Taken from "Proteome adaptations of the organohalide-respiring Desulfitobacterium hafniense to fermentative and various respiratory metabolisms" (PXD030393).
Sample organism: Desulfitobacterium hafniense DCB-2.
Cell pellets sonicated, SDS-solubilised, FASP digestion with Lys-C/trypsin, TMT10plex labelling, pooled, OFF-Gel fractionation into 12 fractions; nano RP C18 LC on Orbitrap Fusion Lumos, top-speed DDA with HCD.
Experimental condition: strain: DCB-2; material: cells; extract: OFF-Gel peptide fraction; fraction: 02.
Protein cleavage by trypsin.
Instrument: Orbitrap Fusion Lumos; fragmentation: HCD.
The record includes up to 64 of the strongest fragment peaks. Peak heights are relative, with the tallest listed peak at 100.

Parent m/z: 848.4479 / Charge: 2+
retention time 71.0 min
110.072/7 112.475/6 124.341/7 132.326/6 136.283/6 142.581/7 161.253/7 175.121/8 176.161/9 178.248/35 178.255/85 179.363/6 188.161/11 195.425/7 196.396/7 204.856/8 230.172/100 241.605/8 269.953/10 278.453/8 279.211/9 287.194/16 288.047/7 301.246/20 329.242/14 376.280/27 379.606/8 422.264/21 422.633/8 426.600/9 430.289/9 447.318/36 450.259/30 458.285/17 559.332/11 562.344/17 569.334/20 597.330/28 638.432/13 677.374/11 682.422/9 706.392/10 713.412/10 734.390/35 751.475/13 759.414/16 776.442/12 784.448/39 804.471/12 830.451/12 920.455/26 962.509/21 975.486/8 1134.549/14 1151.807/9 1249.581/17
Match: (tmt)-GYFHADVDDAK(tmt), probability 0.99
PTMs: a TMT 6/10/11-plex tag on the N-terminus and a TMT 6/10/11-plex tag on K11 | Error: +8.4 ppm | Share of listed intensity explained: 50% | Bond coverage: 9 of 10 | From protein: Valine--tRNA ligase (valS, B8FVG4) | Position in protein: 28-38 | Taxon: Desulfitobacterium hafniense | Precursor neutral mass: 1694.881 Da | Order not fixed by the main ion series: A5-D6
Peak identities:
110.072/7(immonium H) 112.475/6(unknown) 124.341/7(unknown) 132.326/6(unknown) 136.283/6(unknown) 142.581/7(unknown) 161.253/7(unknown) 175.121/8(unknown) 176.161/9(unknown) 178.248/35(unknown) 178.255/85(unknown) 179.363/6(unknown) 188.161/11(unknown) 195.425/7(unknown) 196.396/7(unknown) 204.856/8(unknown) 230.172/100(cleaved tag) 241.605/8(unknown) 269.953/10(unknown) 278.453/8(unknown) 279.211/9(unknown) 287.194/16(b1) 288.047/7(unknown) 301.246/20(unknown) 329.242/14(unknown) 376.280/27(y1) 379.606/8(unknown) 422.264/21(a2) 422.633/8(unknown) 426.600/9(unknown) 430.289/9(y2-17) 447.318/36(y2) 450.259/30(b2) 458.285/17(unknown) 559.332/11(unknown) 562.344/17(y3) 569.334/20(a3) 597.330/28(b3) 638.432/13(unknown) 677.374/11(y4) 682.422/9(unknown) 706.392/10(a4) 713.412/10(unknown) 734.390/35(b4) 751.475/13(unknown) 759.414/16(y5-17) 776.442/12(y5) 784.448/39(unknown) 804.471/12(unknown) 830.451/12(unknown) 920.455/26(b6) 962.509/21(y7) 975.486/8(unknown) 1134.549/14(b8) 1151.807/9(unknown) 1249.581/17(b9)